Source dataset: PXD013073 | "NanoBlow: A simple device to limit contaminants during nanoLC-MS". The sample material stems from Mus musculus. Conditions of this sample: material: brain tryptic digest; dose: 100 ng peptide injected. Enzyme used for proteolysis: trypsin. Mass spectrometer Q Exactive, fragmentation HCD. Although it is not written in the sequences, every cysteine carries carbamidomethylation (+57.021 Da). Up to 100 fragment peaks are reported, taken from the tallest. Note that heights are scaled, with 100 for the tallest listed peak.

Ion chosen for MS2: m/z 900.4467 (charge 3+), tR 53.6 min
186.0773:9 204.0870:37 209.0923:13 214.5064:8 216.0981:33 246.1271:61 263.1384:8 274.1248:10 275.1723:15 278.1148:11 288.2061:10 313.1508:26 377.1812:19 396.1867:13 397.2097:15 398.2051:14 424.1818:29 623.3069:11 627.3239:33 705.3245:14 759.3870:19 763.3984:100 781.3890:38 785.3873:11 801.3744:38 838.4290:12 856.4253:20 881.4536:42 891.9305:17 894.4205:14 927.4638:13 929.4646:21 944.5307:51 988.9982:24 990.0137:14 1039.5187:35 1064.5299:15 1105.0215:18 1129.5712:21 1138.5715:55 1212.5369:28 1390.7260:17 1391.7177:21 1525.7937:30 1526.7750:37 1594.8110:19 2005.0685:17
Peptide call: [Gln->pyro-Glu]-QPSQPTTSQSLGQLQAHAASAPGSNPR (prob. 90%)
Formula: C112H179N37O41 | Precursor mass error: +4.6 ppm | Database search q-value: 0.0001 | Measured neutral mass: 2698.318 Da
Identified fragments: [(627.3239, "y6"), (785.3873, "y8"), (856.4253, "y9"), (927.4638, "y10"), (1064.5299, "y11"), (781.3890, "y16 2+"), (881.4536, "y18 2+"), (988.9982, "y20 2+"), (1039.5187, "y21 2+"), (1138.5715, "y23 2+"), (209.0923, "b2"), (424.1818, "b4"), (623.3069, "y13-H2O 2+"), (1129.5712, "y23-H2O 2+"), (278.1148, "b3-H2O"), (705.3245, "b7-H2O"), (396.1867, "a4"), (313.1508, "int(PSQ)")]